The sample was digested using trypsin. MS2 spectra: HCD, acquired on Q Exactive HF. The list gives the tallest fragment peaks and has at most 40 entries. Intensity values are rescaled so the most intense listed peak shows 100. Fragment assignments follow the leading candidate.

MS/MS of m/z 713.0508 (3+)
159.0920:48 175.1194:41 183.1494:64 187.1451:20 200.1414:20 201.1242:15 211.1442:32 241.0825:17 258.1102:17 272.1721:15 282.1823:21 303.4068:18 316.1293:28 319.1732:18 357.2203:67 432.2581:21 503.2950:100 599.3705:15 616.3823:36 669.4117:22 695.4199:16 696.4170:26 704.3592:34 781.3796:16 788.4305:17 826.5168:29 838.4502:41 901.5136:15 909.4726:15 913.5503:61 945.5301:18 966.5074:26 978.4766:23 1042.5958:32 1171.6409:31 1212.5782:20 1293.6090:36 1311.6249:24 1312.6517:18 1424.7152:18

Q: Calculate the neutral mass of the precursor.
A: M = (m/z − 1.00728) × 3 = 2136.131 Da.

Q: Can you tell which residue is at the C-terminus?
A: Arginine [R].

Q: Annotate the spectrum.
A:
175.12 y(1)
319.17 y(3)
432.26 y(4)
503.30 y(5)
616.38 y(6)
357.22 y(7)^2+
826.52 y(8)
913.55 y(9)
1042.60 y(10)
1171.64 y(11)
316.13 b(2)
838.45 b(7)
966.51 b(8)
1311.62 b(11)
1424.72 b(12)
695.42 y(7)-H2O
1293.61 b(11)-H2O
183.15 internal PI-CO
201.12 internal SI
211.14 internal PI
258.11 internal QE
282.18 internal PIA
159.09 imm W

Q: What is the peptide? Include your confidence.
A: WEKPSPIQEESIPIALSGR (0.99)

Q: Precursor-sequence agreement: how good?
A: Taking 713.0478 as the calculated m/z, the error equals +4.2 ppm.

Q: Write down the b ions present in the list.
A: b2, b7, b8, b11 and b12.

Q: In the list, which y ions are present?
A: y1, y3, y4, y5, y6, y7, y8, y9, y10 and y11.